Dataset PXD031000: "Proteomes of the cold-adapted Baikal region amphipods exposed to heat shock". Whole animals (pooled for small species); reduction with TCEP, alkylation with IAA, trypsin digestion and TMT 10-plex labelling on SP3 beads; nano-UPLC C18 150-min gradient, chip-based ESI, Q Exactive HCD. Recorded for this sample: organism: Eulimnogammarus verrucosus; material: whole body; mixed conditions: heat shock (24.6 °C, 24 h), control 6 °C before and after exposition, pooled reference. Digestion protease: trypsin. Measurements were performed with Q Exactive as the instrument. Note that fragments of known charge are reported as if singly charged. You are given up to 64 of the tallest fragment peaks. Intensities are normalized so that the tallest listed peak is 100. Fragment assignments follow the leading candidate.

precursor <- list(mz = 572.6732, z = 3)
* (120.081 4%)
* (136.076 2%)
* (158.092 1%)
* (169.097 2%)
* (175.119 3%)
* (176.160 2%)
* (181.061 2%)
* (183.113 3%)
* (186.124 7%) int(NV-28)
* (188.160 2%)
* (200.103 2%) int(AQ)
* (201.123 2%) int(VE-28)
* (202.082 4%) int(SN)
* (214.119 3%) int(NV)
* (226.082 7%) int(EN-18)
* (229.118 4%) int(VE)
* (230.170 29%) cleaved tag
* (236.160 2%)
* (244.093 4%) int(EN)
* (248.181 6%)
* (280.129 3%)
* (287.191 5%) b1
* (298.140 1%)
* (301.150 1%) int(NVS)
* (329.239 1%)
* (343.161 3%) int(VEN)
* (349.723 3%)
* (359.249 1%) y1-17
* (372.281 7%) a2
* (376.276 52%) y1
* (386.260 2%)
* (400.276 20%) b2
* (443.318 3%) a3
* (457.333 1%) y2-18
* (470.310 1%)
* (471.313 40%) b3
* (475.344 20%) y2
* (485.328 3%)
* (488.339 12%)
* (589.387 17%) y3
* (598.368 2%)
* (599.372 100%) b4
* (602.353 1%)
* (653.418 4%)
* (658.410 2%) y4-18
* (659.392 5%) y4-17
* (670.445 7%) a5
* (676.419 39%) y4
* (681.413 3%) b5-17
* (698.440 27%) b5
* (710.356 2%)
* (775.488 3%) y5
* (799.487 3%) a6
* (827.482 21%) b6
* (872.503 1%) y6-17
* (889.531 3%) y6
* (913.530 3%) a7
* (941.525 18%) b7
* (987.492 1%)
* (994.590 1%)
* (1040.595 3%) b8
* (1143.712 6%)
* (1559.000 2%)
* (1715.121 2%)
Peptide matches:
- (+229.16)-GIAQVENVSNVK(+229.16) | very high
Modifications: a TMT 6/10/11-plex tag on the N-terminus and a TMT 6/10/11-plex tag on K12; Chemical formula: C69[13C]8H132N18[15N]2O23; Error: -0.3 ppm; Cleavages seen: 11 of 11; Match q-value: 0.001; Neutral mass: 1714.998 Da